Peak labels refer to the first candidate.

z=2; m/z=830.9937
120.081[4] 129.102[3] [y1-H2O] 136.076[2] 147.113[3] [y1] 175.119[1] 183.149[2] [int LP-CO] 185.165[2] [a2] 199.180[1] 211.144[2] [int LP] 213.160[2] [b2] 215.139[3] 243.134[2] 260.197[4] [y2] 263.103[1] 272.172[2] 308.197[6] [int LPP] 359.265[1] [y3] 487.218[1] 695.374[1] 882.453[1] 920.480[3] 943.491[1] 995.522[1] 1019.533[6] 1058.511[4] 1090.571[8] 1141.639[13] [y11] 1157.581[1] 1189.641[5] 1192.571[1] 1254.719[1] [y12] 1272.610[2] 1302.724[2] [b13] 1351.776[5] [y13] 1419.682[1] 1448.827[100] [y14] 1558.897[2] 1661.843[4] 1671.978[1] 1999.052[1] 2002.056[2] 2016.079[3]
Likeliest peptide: VLPPLPC(cam)GLANVAVLK, high
Modified residues: carbamidomethylation on C7; Chemical formula: C77H133N19O19S; Calculated monoisotopic mass: 1659.9746 Da; Precursor error: -1.0 ppm; Matched intensity: 69%; Bond coverage: 7 of 15; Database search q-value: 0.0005; Residues the ladder does not order: V1-L2, P6-A13

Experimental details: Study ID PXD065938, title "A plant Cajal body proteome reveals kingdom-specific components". The sample originates from Nicotiana benthamiana. Sample conditions: material: leaf nuclear fractions and isolated Cajal bodies; extract: fluorescence-activated sorted nuclei and particles, crosslink reversed; method: label-free, Orbitrap Exploris 480, top20 HCD; pooled peak list. The proteins were cleaved with trypsin. Peaks come from MaxQuant's processed lists, in which most multiply charged fragments are given as 1+.